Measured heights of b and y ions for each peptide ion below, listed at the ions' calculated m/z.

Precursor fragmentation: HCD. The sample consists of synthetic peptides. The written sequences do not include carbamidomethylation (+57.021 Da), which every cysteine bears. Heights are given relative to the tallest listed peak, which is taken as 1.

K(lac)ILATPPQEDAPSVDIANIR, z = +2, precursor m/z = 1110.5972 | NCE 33
175.119|0.09 [y1] 288.203|0.03 [y2] 314.207|0.34 [b2] 402.246|0.03 [y3] 427.292|0.22 [b3] 473.283|0.06 [y4] 498.329|0.06 [b4] 586.367|0.27 [y5] 599.376|0.05 [b5] 701.394|0.06 [y6]
762.886|0.09 [y14^2] 800.462|0.03 [y7] 811.413|1.00 [y15^2] 887.495|0.01 [y8] 897.455|0.04 [y17^2] 984.547|0.32 [y9] 1055.584|0.36 [y10] 1170.611|0.10 [y11] 1299.654|0.10 [y12] 1427.713|0.06 [y13]
1524.765|0.20 [y14] 1621.818|0.75 [y15] 1722.866|0.08 [y16] 1793.903|0.05 [y17]

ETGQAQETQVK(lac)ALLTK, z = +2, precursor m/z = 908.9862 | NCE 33
147.113|0.98 [y1] 231.098|0.17 [b2] 248.160|0.86 [y2] 361.245|0.58 [y3] 416.178|0.24 [b4] 474.329|0.48 [y4] 487.215|0.26 [b5] 545.366|0.59 [y5] 615.273|0.21 [b6] 745.482|0.87 [y6]
844.550|0.29 [y7] 972.609|0.39 [y8] 1073.656|1.00 [y9] 1202.699|0.91 [y10] 1330.758|0.40 [y11] 1401.795|0.51 [y12]

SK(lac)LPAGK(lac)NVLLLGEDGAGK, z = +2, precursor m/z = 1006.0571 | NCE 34
147.113|0.14 [y1] 204.134|0.13 [y2] 275.171|0.13 [y3] 288.155|1.00 [b2] 332.193|0.20 [y4] 401.239|0.35 [b3] 447.220|0.11 [y5] 576.262|0.04 [y6] 633.284|0.36 [y7] 746.368|0.27 [y8]
805.941|0.21 [y16^2] 859.452|0.24 [y9] 972.536|0.39 [y10] 1039.578|0.04 [b9] 1071.604|0.08 [y11] 1185.647|0.20 [y12] 1385.763|0.04 [y13] 1442.785|0.14 [y14] 1513.822|0.08 [y15] 1610.875|0.45 [y16]

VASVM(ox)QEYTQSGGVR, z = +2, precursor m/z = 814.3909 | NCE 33
171.113|0.29 [b2] 175.119|0.15 [y1] 258.145|0.37 [b3] 274.187|0.03 [y2] 331.209|0.05 [y3] 357.213|0.05 [b4] 388.230|0.18 [y4] 475.262|0.34 [y5] 504.249|0.03 [b5] 603.321|0.27 [y6]
632.307|0.01 [b6] 636.288|0.14 [y11^2] 685.822|0.01 [y12^2] 704.369|0.66 [y7] 761.350|0.03 [b7] 764.857|0.02 [y14^2] 867.432|1.00 [y8] 996.474|0.82 [y9] 1124.533|1.00 [y10] 1271.568|0.45 [y11]
1370.637|0.04 [y12] 1457.669|0.07 [y13] 1528.706|0.02 [y14]

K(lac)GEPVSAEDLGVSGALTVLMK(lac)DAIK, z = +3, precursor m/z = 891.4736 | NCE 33
147.113|0.61 [y1] 258.145|0.40 [b2] 387.187|0.89 [b3] 446.261|0.22 [y4] 578.280|0.35 [b11^2] 583.309|0.65 [b5] 646.377|0.26 [y5] 666.384|1.00 [y12^2] 777.417|0.68 [y6] 890.502|0.96 [y7]
891.960|0.43 [b18^2] 985.447|0.51 [b9] 989.570|0.42 [y8] 1090.618|0.93 [y9] 1155.553|0.51 [b11] 1203.702|0.28 [y10] 1331.760|0.27 [y12] 1418.792|0.39 [y13]

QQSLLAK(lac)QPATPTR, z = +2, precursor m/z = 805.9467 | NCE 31
175.119|0.61 [y1] 257.124|0.77 [b2] 344.156|0.15 [b3] 373.219|0.89 [y3] 457.241|0.18 [b4] 474.267|0.31 [y4] 545.304|0.04 [y5] 570.325|0.04 [b5] 741.917|0.05 [y13^2] 770.416|0.75 [y7]
841.478|0.04 [b7] 970.532|0.75 [y8] 1041.569|1.00 [y9] 1137.626|0.02 [b10] 1154.653|0.86 [y10] 1267.737|0.10 [y11] 1354.769|0.61 [y12] 1436.774|0.03 [b13]

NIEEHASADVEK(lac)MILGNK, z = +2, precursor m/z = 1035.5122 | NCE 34
147.113|0.31 [y1] 228.134|0.54 [b2] 261.156|0.35 [y2] 318.177|0.94 [y3] 357.177|0.34 [b3] 431.261|1.00 [y4] 484.209|0.04 [b9^2] 486.219|0.21 [b4] 544.345|0.42 [y5] 623.278|0.50 [b5]
675.386|0.32 [y6] 694.315|0.57 [b6] 698.323|0.21 [b12^2] 781.348|0.25 [b7] 792.906|0.20 [y14^2] 852.385|0.12 [b8] 857.427|0.04 [y15^2] 875.502|0.17 [y7] 921.949|0.04 [y16^2] 967.412|0.40 [b9]
1004.544|0.16 [y8] 1066.480|0.27 [b10] 1103.613|0.18 [y9] 1195.523|0.51 [b11] 1218.640|0.17 [y10] 1289.677|0.14 [y11] 1376.709|0.48 [y12] 1395.639|0.48 [b12] 1447.746|0.39 [y13] 1526.679|0.29 [b13]
1584.805|0.18 [y14] 1639.763|0.09 [b14] 1713.848|0.08 [y15]